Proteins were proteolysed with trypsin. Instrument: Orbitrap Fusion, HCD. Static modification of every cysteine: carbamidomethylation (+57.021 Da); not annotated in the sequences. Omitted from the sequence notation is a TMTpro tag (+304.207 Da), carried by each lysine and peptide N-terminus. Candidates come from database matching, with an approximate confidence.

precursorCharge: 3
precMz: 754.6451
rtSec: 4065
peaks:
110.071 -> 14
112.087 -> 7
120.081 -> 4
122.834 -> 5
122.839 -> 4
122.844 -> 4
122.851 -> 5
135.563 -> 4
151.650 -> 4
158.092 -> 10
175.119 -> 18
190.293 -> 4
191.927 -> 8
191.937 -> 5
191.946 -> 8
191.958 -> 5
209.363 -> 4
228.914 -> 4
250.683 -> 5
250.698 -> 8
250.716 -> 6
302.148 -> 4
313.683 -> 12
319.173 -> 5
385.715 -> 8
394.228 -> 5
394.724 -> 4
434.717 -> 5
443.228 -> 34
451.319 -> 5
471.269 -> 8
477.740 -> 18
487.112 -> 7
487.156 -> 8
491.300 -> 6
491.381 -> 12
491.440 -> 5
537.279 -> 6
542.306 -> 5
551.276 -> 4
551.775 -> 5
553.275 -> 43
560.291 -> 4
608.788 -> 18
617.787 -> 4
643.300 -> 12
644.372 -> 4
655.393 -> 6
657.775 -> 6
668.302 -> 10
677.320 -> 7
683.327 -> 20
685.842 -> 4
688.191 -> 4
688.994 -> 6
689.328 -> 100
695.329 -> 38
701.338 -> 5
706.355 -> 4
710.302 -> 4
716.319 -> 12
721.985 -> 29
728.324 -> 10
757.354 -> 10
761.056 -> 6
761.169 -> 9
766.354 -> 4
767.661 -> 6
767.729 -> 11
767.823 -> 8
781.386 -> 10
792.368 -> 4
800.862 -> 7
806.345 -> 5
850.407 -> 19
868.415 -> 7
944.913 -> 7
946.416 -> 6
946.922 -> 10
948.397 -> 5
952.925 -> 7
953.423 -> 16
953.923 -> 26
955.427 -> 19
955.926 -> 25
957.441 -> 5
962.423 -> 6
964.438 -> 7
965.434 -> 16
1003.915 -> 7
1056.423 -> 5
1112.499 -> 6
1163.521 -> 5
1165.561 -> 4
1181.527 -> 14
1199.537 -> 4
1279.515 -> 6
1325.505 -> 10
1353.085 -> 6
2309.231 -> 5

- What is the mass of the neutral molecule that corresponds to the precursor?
  2260.913 Da, the result of (m/z minus 1.00728) times 3.

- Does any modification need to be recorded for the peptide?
  Modified: yes (phosphorylation on S6 and phosphorylation on S9).

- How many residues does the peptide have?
  16 residues.

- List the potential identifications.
  HGRDDS[Phospho]FDS[Phospho]LDSFGSR (prob. 0.99)

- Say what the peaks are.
  553.275,y5
443.228,b5++
721.985,precursor-H3PO4+++
850.407,y8-H3PO4
175.119,y1
608.788,b8-H3PO4++
477.740,b6-H3PO4++
965.434,y9-H3PO4
110.071,H immonium
158.092,y1-NH3
781.386,y7
668.302,y6
385.715,b4++
112.087,R-NH3 immonium
868.415,b5-NH3
1279.515,y11-H3PO4
1112.499,y10-H3PO4
655.393,b3
657.775,b8++
551.775,b7-H3PO4++ isotope
806.345,b11-H3PO4++
319.173,y3
434.717,b5-NH3++
302.148,y3-NH3
120.081,F immonium
551.276,b7-H3PO4++